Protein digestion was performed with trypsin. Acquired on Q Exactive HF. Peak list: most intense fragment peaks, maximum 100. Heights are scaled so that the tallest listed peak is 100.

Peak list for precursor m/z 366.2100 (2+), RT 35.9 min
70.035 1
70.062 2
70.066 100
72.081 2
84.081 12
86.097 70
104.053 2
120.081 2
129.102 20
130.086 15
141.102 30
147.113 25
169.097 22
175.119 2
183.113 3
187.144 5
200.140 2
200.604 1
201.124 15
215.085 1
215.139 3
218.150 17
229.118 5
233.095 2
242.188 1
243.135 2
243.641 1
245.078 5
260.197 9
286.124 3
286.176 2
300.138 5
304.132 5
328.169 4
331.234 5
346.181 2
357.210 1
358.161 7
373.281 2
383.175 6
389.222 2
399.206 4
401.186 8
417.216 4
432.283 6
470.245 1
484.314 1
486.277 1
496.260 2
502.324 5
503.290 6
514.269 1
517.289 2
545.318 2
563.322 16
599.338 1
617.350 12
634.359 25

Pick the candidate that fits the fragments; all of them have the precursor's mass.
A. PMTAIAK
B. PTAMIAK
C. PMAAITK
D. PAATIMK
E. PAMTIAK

Answer: E

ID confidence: 0.99
Ions assigned:
70.066	immonium P
84.081	immonium K-NH3
86.097	immonium L/I
104.053	immonium M
129.102	y(1)-H2O
130.086	y(1)-NH3
141.102	a(2)
147.113	y(1)
169.097	b(2)
187.144	internal-TI-CO
200.140	y(2)-H2O
201.124	y(2)-NH3
215.085	internal-MT-H2O
215.139	internal-TI
218.150	y(2)
233.095	internal-MT
286.124	internal-AMT-H2O
286.176	internal-TIA
300.138	b(3)
304.132	internal-AMT
328.169	internal-MTI-H2O
331.234	y(3)
346.181	internal-MTI
383.175	b(4)-H2O
401.186	b(4)
417.216	internal-AMTI
432.283	y(4)
486.277	a(5)
496.260	b(5)-H2O
514.269	b(5)
563.322	y(5)
634.359	y(6)